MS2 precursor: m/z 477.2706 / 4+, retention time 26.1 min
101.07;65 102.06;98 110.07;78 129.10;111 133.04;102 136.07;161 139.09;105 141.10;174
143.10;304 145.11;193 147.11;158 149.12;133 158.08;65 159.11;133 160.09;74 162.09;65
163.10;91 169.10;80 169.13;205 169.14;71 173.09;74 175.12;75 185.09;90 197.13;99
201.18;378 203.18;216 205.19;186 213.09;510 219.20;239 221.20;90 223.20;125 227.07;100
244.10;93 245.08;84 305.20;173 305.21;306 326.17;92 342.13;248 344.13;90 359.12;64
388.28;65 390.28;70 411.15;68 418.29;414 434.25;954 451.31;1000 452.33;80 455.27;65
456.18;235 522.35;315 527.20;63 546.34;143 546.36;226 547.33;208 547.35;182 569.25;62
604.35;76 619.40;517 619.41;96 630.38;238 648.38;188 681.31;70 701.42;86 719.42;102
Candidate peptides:
1. [iTRAQ8plex]-ELTAPDENIPAK[iTRAQ8plex] - 0.99
Mods: an iTRAQ 8-plex tag on the N-terminus and an iTRAQ 8-plex tag on K12; Elemental formula: C70[13C]14H140N20[15N]2O27; Intensity explained: 35%; Backbone bonds with an ion: 7 of 11; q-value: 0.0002
Assignments: 305.21 intact tag | 434.25 b1 | 451.31 y1 | 522.35 y2 | 547.33 b2 | 569.25 int PDENI | 619.40 y3 | 630.38 b3-H2O | 648.38 b3 | 701.42 b4-H2O | 719.42 b4

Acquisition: Sample source (organism): Felis catus. Recorded for this sample: time: 7 days post-infection. Protein cleavage by trypsin. Measurements were performed with TripleTOF 5600 as the instrument.